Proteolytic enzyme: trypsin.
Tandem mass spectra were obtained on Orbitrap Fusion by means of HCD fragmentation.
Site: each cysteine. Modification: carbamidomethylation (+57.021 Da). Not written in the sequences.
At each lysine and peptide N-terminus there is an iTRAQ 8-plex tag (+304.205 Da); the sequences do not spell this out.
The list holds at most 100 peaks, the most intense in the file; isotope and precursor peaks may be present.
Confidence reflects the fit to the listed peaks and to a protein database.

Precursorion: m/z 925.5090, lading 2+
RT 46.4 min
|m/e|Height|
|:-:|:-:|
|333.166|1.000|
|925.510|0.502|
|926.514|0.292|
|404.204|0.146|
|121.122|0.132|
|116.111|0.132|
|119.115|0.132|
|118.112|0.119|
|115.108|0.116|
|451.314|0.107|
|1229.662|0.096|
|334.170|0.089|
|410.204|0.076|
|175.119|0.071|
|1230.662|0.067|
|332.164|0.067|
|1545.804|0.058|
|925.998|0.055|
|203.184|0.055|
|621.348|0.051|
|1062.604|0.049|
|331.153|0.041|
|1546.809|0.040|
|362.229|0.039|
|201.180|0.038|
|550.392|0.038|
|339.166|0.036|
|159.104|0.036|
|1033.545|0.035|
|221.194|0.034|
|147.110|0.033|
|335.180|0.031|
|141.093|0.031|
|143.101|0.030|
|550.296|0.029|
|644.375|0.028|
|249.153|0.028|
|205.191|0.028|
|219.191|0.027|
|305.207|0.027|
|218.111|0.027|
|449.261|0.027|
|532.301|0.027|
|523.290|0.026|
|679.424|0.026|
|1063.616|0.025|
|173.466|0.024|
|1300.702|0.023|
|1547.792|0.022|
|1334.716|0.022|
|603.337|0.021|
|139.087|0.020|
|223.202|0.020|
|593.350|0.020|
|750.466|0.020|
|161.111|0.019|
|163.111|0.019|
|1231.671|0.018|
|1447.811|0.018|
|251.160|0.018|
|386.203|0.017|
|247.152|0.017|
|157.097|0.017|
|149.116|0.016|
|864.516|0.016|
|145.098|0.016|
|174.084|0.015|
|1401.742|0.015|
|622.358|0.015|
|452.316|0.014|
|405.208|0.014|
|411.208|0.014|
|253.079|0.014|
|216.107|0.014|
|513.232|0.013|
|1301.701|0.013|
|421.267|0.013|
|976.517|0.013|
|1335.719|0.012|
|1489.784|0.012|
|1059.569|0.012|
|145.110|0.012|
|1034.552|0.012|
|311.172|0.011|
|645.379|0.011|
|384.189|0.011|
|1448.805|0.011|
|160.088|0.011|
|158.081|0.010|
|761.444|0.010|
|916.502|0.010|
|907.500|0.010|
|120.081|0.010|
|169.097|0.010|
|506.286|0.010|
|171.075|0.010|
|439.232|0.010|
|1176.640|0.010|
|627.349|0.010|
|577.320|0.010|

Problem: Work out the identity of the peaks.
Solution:
175.119 y1
644.375 y6
976.517 y10
1033.545 y11
1229.662 y13
1300.702 y14
1401.742 y15
362.229 b1
449.261 b2
621.348 b4
1059.569 b10
627.349 y6-NH3
532.301 b3-H2O
603.337 b4-H2O
421.267 a2
593.350 a4
916.502 prec-H2O^2+
115.108 tag reporter
116.111 tag reporter
118.112 tag reporter
119.115 tag reporter
121.122 tag reporter
645.379 y6 iso1
1034.552 y11 iso1
1230.662 y13 iso1
1231.671 y13 iso2
1301.701 y14 iso1

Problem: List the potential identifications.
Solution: GSTAPVGGGAFPAISTR
Posterior probability: 99%
Next best: none found

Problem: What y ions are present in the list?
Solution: y1, y6, y10, y11, y13, y14 and y15.

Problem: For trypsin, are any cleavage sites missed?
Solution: Zero missed sites.

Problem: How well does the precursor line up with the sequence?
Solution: Calc. m/z 925.5073, error +1.8 ppm.